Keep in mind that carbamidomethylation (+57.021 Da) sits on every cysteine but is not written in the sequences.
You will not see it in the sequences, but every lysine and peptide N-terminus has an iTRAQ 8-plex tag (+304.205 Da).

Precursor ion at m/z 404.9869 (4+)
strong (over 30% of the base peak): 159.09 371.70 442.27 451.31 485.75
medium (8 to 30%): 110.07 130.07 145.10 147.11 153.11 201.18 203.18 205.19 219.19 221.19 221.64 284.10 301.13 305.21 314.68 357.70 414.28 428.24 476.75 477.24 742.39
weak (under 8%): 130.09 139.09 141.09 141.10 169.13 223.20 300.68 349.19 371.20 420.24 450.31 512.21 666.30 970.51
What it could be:
- HWNIDPVK, firm, 99%
Mods: only the fixed ones | Explained intensity: 65% | Cleavages seen: 6 of 7 | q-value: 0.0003 | Measured neutral mass: 1615.918 Da | Residues whose order the peaks leave open: P6-V7
Ions assigned: 371.70 b3 2+; 442.27 b1; 451.31 y1; 159.09 immonium W; 485.75 b5 2+; 314.68 b2 2+; 414.28 a1; 428.24 b4 2+; 110.07 immonium H; 221.64 b1 2+; 305.21 cleaved tag; 477.24 b5-NH3 2+; 476.75 b5-H2O 2+; 742.39 b3; 301.13 internal WN; 970.51 b5

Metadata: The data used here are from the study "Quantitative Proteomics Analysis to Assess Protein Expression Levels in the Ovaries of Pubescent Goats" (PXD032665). Organism: Capra hircus. Sample details: strain: Anhui white goat; material: ovary; itraq mix: prepubertal and pubertal ovaries. Digestion enzyme: trypsin. What were the spectra measured on? Q Exactive HF.